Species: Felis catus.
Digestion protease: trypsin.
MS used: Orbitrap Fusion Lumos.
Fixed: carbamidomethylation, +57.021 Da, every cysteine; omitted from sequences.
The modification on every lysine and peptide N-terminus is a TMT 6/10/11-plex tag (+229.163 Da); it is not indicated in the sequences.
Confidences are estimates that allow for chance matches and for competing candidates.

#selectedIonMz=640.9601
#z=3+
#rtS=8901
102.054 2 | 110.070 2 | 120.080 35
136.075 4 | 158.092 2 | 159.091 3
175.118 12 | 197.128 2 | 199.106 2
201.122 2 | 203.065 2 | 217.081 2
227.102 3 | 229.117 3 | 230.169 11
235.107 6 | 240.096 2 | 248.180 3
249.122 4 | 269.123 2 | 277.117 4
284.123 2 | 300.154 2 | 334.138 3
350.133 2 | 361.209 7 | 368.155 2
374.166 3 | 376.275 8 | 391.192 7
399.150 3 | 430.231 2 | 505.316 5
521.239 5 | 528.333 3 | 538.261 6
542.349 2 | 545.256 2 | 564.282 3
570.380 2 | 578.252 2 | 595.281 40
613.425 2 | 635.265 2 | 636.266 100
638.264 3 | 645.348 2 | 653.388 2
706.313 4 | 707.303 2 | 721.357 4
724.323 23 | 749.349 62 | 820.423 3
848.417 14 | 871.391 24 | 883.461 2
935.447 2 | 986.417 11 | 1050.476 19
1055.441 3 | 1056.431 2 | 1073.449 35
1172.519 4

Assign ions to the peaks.
Imm-E at 102.054; Imm-F at 120.080; y1-NH3 at 158.092; y1 at 175.118; internal DL-CO at 201.122; internal SD at 203.065; internal SE at 217.081; internal DL at 229.117; intact tag at 230.169; internal FS at 235.107; internal FE-CO at 249.122; internal FE at 277.117; internal FEG at 334.138; internal SDF at 350.133; b1 at 361.209; y3-NH3 at 374.166; y3 at 391.192; b2 at 521.239; y4 at 538.261; y5-NH3 at 578.252; y5 at 595.281; b3 at 636.266; y6-H2O at 706.313; y6-NH3 at 707.303; a4 at 721.357; y6 at 724.323; b4 at 749.349; a5 at 820.423; b5 at 848.417; y7 at 871.391; b6 at 935.447; y8 at 986.417; b7 at 1050.476; y9-H2O at 1055.441; y9-NH3 at 1056.431; y9 at 1073.449; y10 at 1172.519

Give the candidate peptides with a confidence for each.
MCDLVSDFEGFSER
Certainty: almost certain